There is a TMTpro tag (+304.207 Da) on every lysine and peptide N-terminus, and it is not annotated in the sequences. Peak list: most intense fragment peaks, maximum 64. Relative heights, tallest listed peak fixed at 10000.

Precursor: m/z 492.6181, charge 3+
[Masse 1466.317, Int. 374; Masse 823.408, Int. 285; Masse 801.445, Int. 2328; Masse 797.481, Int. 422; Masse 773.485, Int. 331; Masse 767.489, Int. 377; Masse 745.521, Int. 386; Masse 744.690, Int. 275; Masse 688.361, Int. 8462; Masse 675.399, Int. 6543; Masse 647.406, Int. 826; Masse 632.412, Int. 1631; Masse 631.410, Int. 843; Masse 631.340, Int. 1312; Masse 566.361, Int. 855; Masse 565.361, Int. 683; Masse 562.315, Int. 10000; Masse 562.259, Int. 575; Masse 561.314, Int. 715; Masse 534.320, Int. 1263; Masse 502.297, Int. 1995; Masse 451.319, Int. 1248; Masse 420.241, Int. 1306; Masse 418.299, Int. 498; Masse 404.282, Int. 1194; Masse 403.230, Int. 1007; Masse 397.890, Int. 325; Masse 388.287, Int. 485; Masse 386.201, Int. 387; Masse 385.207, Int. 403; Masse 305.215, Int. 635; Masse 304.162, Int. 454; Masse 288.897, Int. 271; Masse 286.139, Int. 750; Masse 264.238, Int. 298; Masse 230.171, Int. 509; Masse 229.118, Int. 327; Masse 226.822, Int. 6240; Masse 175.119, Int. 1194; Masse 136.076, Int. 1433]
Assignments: y1 175.119, int(EV) 229.118, int(GEV) 286.139, y2 304.162, whole tag 305.215, int(GEVV) 385.207, y3-NH3 386.201, y3 403.230, b1 420.241, y4 502.297, a3 534.320, b3 562.315, y5 631.340, a4 647.406, b4 675.399, y6 688.361, y7 801.445
Hits:
- DAALIGEVVER, almost certain, 99%
Molecular formula: C58[13C]7H111N15[15N]2O21
Calculated monoisotopic mass: 1474.8316 Da
Precursor error: +0.6 ppm

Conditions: The peptides result from digestion with trypsin. The instrument used was Orbitrap Fusion Lumos.